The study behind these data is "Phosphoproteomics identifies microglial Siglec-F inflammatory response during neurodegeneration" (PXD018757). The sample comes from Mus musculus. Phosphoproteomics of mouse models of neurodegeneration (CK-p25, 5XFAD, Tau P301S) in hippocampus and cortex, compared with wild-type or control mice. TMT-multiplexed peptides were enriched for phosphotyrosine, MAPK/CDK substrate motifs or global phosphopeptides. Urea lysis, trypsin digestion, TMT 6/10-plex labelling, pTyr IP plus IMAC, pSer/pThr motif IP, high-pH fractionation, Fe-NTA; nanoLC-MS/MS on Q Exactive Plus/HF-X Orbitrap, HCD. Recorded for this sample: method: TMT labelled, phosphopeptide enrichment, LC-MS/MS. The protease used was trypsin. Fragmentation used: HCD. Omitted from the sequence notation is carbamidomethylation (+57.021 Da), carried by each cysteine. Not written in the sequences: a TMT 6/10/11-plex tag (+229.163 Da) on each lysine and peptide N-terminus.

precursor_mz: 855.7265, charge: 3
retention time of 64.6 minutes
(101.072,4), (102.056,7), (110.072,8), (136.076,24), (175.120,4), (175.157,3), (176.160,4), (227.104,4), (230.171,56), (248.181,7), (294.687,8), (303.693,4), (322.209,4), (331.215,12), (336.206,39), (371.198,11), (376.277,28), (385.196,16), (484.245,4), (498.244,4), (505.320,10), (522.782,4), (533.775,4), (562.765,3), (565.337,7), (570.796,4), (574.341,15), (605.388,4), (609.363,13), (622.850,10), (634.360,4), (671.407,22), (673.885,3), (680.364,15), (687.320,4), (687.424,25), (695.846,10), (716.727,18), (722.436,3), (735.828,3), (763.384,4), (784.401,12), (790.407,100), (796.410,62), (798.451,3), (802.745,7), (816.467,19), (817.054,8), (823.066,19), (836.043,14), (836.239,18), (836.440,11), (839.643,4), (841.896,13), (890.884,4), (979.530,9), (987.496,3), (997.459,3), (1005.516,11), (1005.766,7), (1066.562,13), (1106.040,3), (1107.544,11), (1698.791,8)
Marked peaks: 376.277 (y1 +K) | 505.320 (y2 +E) | 331.215 (b1 +T) | 294.687 (b3^2 +TR) | 385.196 (b4^2 +T(ph)) | 498.244 (b6^2 +PE) | 562.765 (b7^2 +E) | 890.884 (b13^2) | 574.341 (y3-98) | 687.424 (y4-98) | 816.467 (y5-98) | 979.530 (y6-98) | 1066.562 (y7-98) | 671.407 (b4-98) | 336.206 (b4-98^2) | 570.796 (b9-98^2) | 695.846 (b11-98^2) | 735.828 (b11-18^2) | 841.896 (b13-98^2) | 823.066 (precursor-98^3) | 102.056 (imm(E)) | 136.076 (imm(Y)) | 230.171 (cleaved tag)
Candidate sequences:
  TTRT(ph)PEEGGYSYEIS(ph)EK, 0.98
PTMs: phosphorylation on T4 and phosphorylation on S15; Monoisotopic mass: 2564.1490 Da; Precursor mass error: +3.4 ppm; Intensity explained: 45%; Cleavages seen: 8 of 16; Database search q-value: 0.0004; Species: Mus musculus; Neutral mass: 2564.158 Da